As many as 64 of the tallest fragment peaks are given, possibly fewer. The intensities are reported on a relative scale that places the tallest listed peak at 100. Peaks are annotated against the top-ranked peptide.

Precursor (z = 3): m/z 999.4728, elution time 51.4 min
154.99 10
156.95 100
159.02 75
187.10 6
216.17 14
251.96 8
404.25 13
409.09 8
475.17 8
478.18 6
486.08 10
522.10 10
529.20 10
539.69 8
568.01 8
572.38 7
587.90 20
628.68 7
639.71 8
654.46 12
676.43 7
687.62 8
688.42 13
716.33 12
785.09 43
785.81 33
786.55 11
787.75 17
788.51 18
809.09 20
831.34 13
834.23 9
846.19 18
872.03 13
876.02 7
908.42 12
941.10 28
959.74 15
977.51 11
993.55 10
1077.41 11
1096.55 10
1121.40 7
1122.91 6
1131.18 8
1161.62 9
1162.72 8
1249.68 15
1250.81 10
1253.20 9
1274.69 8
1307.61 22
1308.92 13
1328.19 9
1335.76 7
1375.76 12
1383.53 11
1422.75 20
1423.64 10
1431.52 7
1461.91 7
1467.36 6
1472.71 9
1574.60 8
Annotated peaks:
159.02 → y3 2+
404.25 → y4
475.17 → y5
1161.62 → y12
1335.76 → y14
1422.75 → y15
216.17 → b2
1077.41 → b11
1307.61 → b13
654.46 → b13 2+
1574.60 → b16
831.34 → b17 2+
187.10 → y2-NH3
1274.69 → y27-H2O 2+
1096.55 → b23-H2O 2+
993.55 → p-H2O 3+
1423.64 → y15 iso1
Best candidate: SQQSSARTSGSDDPGLSSSTDSAQALASLGK [probable]
Calculated monoisotopic mass: 2995.3966 Da; Error: -0.0 ppm; Bonds covered: 9 of 30; From protein: EH domain-binding protein 1 (Ehbp1, Q69ZW3); Location: 666-696; Organism: Mus musculus; Stretches of unproven order: S1-Q2, Q3-S11, P14-L16, T20-L26, L29-K31

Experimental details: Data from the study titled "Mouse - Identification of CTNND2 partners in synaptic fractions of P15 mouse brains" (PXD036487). Origin (species): Mus musculus. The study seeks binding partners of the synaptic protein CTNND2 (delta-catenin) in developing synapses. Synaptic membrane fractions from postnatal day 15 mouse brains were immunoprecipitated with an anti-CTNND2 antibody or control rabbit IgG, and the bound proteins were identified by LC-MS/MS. Sample conditions: strain: Swiss; material: brain synaptic membrane fraction; time: postnatal day 15. Digestion was done with trypsin. The mass spectrometer used was Orbitrap Fusion, with HCD as the fragmentation method. Fragment tolerance: 0.5 m/z.